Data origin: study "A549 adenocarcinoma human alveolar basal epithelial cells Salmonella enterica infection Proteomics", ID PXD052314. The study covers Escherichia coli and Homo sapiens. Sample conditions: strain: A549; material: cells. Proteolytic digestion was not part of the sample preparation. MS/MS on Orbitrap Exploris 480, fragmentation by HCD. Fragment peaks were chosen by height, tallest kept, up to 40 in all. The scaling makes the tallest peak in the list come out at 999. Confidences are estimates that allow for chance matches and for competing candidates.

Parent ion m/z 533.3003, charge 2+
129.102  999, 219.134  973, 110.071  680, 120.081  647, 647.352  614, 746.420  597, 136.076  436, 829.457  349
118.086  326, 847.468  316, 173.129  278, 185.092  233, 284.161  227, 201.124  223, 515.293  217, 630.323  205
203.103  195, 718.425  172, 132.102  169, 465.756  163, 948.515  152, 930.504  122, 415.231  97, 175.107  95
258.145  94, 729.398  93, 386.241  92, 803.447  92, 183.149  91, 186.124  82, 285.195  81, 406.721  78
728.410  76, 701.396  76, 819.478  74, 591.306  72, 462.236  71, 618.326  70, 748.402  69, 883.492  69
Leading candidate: KGVTFNVTTV - secure
Theoretical neutral mass: 1064.5866 Da
Mass error: -0.5 ppm
Explained intensity: 65%
Bonds covered: 7 of 9
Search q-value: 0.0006
Source protein: Chloride intracellular channel protein 1 (CLIC1, O00299)
Residues: 37-46
Species: Homo sapiens
Precursor neutral mass: 1064.586 Da
Fragment annotation: 118.086 = y1, 120.081 = F immonium, 175.107 = internal TT-28, 185.092 = internal TT-18, 186.124 = b2, 201.124 = y2-18, 203.103 = internal TT, 219.134 = y2, 258.145 = internal GVT, 285.195 = b3, 386.241 = b4, 415.231 = b8-18^2+, 462.236 = internal VTFN, 465.756 = b9-18^2+, 515.293 = b5-18, 630.323 = b6-17, 647.352 = b6, 718.425 = a7, 728.410 = b7-18, 729.398 = b7-17, 746.420 = b7, 819.478 = a8, 829.457 = b8-18, 847.468 = b8, 930.504 = b9-18, 948.515 = b9